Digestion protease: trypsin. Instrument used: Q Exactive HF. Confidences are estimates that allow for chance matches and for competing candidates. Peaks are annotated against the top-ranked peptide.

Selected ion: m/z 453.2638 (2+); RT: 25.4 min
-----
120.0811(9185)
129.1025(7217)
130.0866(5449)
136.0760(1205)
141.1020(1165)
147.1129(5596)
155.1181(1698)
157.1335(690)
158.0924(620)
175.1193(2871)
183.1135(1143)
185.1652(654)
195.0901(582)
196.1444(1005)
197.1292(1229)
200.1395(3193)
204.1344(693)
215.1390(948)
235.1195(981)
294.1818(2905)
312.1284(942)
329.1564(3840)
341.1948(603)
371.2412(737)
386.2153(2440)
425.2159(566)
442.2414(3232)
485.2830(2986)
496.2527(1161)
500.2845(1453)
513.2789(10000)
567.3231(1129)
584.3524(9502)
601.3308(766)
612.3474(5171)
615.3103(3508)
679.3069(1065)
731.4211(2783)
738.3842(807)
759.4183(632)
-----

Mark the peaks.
{"147.1129": "y1", "294.1818": "y2", "329.1564": "b3", "442.2414": "b4", "513.2789": "b5", "612.3474": "b6", "759.4183": "b7", "129.1025": "y1-18", "130.0866": "y1-17", "312.1284": "b3-17", "425.2159": "b4-17", "496.2527": "b5-17", "485.2830": "a5", "584.3524": "a6", "731.4211": "a7", "120.0811": "imm. F"}

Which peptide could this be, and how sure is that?
* RGDIAVFK [99%]

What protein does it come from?
Signal peptidase I (lepB, B4F048, Proteus mirabilis), residues 128 to 135.

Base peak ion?
The peak at m/z 513.2789 is b5: the first 5 residues (RGDIA), charge 1+.

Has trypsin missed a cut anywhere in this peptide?
Uncut after R1; total 1.

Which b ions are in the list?
b3, b4, b5, b6 and b7.